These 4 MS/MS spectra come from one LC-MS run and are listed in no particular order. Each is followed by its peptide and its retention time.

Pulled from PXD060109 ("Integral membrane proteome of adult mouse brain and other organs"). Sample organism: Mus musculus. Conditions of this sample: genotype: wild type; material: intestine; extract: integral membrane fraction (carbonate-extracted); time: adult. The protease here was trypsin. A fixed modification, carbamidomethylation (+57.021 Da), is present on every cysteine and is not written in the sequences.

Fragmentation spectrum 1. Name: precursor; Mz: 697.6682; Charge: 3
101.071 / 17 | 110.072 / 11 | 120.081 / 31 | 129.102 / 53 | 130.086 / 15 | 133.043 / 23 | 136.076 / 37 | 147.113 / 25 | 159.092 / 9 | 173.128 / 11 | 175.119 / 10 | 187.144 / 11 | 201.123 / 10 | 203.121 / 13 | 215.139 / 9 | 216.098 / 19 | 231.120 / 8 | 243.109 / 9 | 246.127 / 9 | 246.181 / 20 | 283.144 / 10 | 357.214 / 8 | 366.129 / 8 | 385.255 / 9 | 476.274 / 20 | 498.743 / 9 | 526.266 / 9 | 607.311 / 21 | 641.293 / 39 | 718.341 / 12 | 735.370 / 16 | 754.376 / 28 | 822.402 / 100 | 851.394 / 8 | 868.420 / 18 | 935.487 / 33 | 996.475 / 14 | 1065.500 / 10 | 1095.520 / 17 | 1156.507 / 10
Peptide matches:
1) KFSYDLNQCISQMTEVK, 99%
Annotated peaks: [(101.071, "Q immonium"), (120.081, "F immonium"), (129.102, "y1-H2O"), (130.086, "y1-NH3"), (133.043, "C(cam) immonium"), (136.076, "Y immonium"), (147.113, "y1"), (173.128, "int. IS-CO"), (201.123, "int. IS"), (216.098, "int. SQ"), (243.109, "int. NQ"), (246.181, "y2"), (357.214, "y3-H2O"), (366.129, "int. SYD"), (476.274, "y4"), (498.743, "b8 2+"), (526.266, "b4"), (607.311, "y5"), (641.293, "b5"), (718.341, "y6-NH3"), (735.370, "y6"), (754.376, "b6"), (822.402, "y7"), (851.394, "b7-NH3"), (868.420, "b7"), (935.487, "y8"), (996.475, "b8"), (1095.520, "y9"), (1156.507, "b9")]
Retention time: 109.3 min

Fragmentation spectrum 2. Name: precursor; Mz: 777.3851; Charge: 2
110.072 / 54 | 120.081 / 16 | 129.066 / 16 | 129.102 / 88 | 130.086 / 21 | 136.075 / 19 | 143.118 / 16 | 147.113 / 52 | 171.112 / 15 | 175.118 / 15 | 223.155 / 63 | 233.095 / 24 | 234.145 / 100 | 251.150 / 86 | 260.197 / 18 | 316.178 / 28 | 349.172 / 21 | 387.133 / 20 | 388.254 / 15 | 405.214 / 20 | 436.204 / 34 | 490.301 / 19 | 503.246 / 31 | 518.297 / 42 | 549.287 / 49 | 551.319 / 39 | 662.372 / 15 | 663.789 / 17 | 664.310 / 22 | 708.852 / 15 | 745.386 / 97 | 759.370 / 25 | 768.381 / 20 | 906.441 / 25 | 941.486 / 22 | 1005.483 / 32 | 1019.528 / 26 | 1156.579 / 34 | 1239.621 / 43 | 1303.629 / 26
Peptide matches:
1) HLM[+15.9949]HLELDISDSK, 99%
Annotated peaks: [(110.072, "H immonium"), (129.102, "y1-H2O"), (130.086, "y1-NH3"), (147.113, "y1"), (223.155, "a2"), (234.145, "y2"), (251.150, "b2"), (349.172, "y3"), (436.204, "y4"), (503.246, "b8 2+"), (549.287, "y5"), (664.310, "y6"), (708.852, "y12 2+"), (745.386, "p-CH4SO 2+"), (768.381, "p-H2O 2+"), (906.441, "y8"), (941.486, "b8-CH4SO"), (1005.483, "b8"), (1019.528, "y9"), (1156.579, "y10"), (1239.621, "y11-CH4SO"), (1303.629, "y11")]
Retention time: 70.1 min

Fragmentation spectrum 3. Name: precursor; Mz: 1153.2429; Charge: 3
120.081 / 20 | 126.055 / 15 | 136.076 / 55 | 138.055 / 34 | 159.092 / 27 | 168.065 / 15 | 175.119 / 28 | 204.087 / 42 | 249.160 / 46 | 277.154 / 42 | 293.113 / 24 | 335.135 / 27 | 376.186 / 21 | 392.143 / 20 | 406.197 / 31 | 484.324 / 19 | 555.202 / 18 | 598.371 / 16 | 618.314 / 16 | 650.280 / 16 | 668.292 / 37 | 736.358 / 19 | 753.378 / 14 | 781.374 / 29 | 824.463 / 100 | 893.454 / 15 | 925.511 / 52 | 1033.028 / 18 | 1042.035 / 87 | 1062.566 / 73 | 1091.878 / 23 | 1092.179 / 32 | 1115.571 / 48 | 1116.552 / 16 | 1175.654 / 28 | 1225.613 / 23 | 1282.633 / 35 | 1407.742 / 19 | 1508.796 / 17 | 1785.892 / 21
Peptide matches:
1) LYEFDLINGYFPTVNYTTMIHTPENPVIR, 99%
Annotated peaks: [(120.081, "F immonium"), (136.076, "Y immonium"), (175.119, "y1"), (249.160, "a2"), (277.154, "b2"), (293.113, "int. YE"), (335.135, "int. NGY"), (376.186, "int. FDL"), (392.143, "int. EFD"), (406.197, "b3"), (484.324, "y4"), (598.371, "y5"), (650.280, "b5-H2O"), (668.292, "b5"), (753.378, "a6"), (781.374, "b6"), (824.463, "y7"), (893.454, "y15 2+"), (925.511, "y8"), (1033.028, "y18-H2O 2+"), (1042.035, "y18 2+"), (1062.566, "y9"), (1115.571, "y19 2+"), (1175.654, "y10"), (1225.613, "y21 2+"), (1282.633, "y22 2+"), (1407.742, "y12"), (1508.796, "y13"), (1785.892, "y15")]
Retention time: 137.8 min

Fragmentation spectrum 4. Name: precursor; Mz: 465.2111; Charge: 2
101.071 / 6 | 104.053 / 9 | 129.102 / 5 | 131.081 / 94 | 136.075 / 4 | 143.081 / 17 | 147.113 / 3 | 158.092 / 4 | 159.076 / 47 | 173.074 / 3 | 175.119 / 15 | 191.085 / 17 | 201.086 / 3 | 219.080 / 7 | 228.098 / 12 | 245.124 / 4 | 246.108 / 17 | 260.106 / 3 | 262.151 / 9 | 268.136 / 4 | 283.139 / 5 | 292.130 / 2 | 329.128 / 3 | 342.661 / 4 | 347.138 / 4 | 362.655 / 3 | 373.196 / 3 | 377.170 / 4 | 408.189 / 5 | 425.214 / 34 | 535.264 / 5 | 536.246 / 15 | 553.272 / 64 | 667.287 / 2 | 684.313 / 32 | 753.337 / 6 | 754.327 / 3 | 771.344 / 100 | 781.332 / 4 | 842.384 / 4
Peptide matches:
1) SASMQYSR, 99%
Annotated peaks: [(101.071, "Q immonium"), (104.053, "M immonium"), (131.081, "a2"), (136.075, "Y immonium"), (158.092, "y1-NH3"), (159.076, "b2"), (175.119, "y1"), (191.085, "int. SM-CO"), (219.080, "int. SM"), (228.098, "b3-H2O"), (245.124, "y2-NH3"), (246.108, "b3"), (260.106, "int. MQ"), (262.151, "y2"), (268.136, "y4-H2O 2+"), (292.130, "int. QY"), (329.128, "int. SMQ-H2O"), (342.661, "y5 2+"), (347.138, "int. SMQ"), (377.170, "y6-H2O 2+"), (408.189, "y3-NH3"), (425.214, "y3"), (535.264, "y4-H2O"), (536.246, "y4-NH3"), (553.272, "y4"), (667.287, "y5-NH3"), (684.313, "y5"), (753.337, "y6-H2O"), (771.344, "y6"), (842.384, "y7")]
Retention time: 29.1 min